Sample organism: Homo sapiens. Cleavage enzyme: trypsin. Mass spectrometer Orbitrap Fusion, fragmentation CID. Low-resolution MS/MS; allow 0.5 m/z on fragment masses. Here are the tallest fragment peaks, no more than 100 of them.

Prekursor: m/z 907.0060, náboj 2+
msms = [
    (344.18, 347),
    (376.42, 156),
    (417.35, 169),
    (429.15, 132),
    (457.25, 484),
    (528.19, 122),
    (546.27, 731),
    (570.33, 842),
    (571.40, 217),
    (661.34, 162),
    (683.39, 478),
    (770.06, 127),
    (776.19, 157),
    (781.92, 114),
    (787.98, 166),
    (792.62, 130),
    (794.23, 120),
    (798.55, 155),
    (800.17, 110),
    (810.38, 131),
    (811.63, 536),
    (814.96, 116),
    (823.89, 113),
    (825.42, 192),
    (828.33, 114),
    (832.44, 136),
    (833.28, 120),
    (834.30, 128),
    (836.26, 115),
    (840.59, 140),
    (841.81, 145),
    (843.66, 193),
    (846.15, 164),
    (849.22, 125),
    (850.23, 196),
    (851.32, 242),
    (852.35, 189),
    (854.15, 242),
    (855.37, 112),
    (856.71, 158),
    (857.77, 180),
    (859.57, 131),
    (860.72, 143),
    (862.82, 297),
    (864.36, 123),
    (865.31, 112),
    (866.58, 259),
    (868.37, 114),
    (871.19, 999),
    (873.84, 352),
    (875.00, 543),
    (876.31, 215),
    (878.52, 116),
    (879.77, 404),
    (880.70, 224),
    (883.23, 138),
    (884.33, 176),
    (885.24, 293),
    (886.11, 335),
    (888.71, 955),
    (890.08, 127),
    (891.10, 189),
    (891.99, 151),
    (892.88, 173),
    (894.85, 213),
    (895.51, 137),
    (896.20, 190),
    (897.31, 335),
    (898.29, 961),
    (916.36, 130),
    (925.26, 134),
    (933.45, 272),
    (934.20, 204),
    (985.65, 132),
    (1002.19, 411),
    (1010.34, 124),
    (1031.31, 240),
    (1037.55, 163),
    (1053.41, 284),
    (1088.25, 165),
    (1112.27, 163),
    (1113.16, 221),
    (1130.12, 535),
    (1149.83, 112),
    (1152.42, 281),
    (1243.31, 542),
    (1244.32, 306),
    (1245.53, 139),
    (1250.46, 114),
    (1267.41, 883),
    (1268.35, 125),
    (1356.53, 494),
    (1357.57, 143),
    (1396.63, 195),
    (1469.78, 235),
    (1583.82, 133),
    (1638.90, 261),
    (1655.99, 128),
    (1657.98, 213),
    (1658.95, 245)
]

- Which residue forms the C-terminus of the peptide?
  That is arginine (R).

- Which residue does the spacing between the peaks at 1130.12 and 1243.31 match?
  Observed difference: 113.19. Matching residue: leucine or isoleucine (L/I). Residue mass: 113.08.

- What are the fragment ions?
  344.18 is b1, 429.15 is a2, 457.25 is b2, 528.19 is y4-H2O, 546.27 is y4, 570.33 is b3, 571.40 is b3 isotope, 661.34 is y5, 683.39 is b4, 794.23 is b5-NH3, 811.63 is b5, 898.29 is p-H2O(2+), 925.26 is b6, 1002.19 is y8, 1053.41 is b7, 1130.12 is y9, 1152.42 is b8, 1243.31 is y10, 1244.32 is y10 isotope, 1267.41 is b9, 1268.35 is b9 isotope, 1356.53 is y11, 1357.57 is y11 isotope, 1396.63 is b10, 1469.78 is y12, 1638.90 is b12

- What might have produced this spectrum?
  1. (+229.16)-NLLLQNQVDELER | very high, 99%

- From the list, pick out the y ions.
  y4, y5, y8, y9, y10, y11 and y12.